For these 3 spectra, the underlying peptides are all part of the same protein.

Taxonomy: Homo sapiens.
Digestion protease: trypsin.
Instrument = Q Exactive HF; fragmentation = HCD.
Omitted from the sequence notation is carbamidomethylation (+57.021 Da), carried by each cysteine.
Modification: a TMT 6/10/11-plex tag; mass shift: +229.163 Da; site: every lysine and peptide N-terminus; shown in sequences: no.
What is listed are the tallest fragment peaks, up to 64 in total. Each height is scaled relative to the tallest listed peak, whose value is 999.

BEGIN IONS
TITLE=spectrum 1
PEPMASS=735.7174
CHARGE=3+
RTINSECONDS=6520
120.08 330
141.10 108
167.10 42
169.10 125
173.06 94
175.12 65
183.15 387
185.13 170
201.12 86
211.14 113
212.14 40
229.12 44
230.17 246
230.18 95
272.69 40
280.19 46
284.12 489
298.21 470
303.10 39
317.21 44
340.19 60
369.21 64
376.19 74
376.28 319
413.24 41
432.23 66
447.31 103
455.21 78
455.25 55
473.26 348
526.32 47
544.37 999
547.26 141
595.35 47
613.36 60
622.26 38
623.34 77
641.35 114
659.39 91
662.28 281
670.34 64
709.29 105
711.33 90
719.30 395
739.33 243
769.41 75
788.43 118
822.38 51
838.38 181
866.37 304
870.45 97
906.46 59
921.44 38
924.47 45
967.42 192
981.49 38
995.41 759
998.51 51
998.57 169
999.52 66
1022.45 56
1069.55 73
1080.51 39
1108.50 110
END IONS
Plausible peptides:
  SDDDGFEIVPIEDPAK, probability 0.99
Fragment ions:
y1: 376.28
y2: 447.31
y3: 544.37
y3^2+: 272.69
y4: 659.39
y5: 788.43
y7: 998.57
b2: 432.23
b3: 547.26
b4: 662.28
b5: 719.30
b6: 866.37
b7: 995.41
b8: 1108.50
a6: 838.38
a7: 967.42
a8: 1080.51
int(PA-CO): 141.10
int(PA): 169.10
int(DG): 173.06
int(PI-CO): 183.15
int(PI): 211.14
int(DPA): 284.12
int(PIE): 340.19
int(PIED): 455.21
Imm-F: 120.08
cleaved tag: 230.17

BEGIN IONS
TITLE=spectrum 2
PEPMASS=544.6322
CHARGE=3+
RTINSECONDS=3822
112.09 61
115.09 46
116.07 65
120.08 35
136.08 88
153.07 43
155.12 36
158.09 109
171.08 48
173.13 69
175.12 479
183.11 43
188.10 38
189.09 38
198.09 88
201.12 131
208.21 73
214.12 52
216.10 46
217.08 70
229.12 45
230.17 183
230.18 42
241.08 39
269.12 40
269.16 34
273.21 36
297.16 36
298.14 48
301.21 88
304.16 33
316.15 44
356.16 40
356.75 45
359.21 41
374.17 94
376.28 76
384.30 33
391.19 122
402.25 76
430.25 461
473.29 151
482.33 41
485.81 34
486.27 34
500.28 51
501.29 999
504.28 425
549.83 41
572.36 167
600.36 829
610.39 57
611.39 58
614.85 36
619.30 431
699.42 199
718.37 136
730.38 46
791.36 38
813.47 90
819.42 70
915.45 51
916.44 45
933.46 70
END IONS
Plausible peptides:
  AEAVVNTVDISER, probability 0.99
Fragment ions:
y1: 175.12
y2: 304.16
y3: 391.19
y4: 504.28
y5: 619.30
y6: 718.37
y7: 819.42
y8: 933.46
b1: 301.21
b2: 430.25
b3: 501.29
b4: 600.36
b5: 699.42
b6: 813.47
y1-NH3: 158.09
y3-NH3: 374.17
y4-H2O: 486.27
y8-H2O: 915.45
y8-NH3: 916.44
a1: 273.21
a2: 402.25
a3: 473.29
a4: 572.36
int(TV-CO): 173.13
int(TV-H2O): 183.11
int(NT-CO): 188.10
int(SE-CO): 189.09
int(NT-H2O): 198.09
int(TV): 201.12
int(VN): 214.12
int(NT): 216.10
int(SE): 217.08
int(DI): 229.12
int(TVD-H2O): 298.14
int(TVD): 316.15
Imm-R-NH3: 112.09
cleaved tag: 230.17

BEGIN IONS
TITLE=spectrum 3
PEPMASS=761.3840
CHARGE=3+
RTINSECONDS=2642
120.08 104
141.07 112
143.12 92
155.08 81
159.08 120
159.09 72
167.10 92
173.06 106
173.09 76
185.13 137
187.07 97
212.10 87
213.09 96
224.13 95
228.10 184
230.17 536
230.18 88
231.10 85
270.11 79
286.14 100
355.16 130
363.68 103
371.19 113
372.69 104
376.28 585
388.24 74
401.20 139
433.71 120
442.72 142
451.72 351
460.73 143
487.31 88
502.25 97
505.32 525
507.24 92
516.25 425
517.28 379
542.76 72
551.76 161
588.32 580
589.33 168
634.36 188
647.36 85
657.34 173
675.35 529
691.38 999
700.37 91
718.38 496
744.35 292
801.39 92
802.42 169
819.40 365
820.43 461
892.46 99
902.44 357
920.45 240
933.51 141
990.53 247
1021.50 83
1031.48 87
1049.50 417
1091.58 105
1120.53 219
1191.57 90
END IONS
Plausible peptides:
  GTEASSGTEAATGLEGEEK, probability 0.99
Fragment ions:
y1: 376.28
y2: 505.32
y3: 634.36
y4: 691.38
y5: 820.43
y6: 933.51
y7: 990.53
y8: 1091.58
b2: 388.24
b3: 517.28
b4: 588.32
b5: 675.35
b7: 819.40
b8: 920.45
b9: 1049.50
b10: 1120.53
b11: 1191.57
y2-H2O: 487.31
y5-H2O: 802.42
b5-H2O: 657.34
b7-H2O: 801.39
b8-H2O: 902.44
b9-H2O: 1031.48
a5: 647.36
a8: 892.46
a9: 1021.50
int(AS-H2O): 141.07
int(AT-H2O): 155.08
int(AS): 159.08
int(AT): 173.09
int(EG): 187.07
int(TE-H2O): 213.09
int(TE): 231.10
int(TGLE): 401.20
cleaved tag: 230.17

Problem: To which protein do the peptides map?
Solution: pre-rRNA 2'-O-ribose RNA methyltransferase FTSJ3 (FTSJ3, Q8IY81).

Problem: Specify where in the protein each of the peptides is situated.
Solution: GTEASSGTEAATGLEGEEK (594-612), SDDDGFEIVPIEDPAK (644-659), AEAVVNTVDISER (764-776).

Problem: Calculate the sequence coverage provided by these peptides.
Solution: The protein has 847 residues and they cover 48 of them (6%).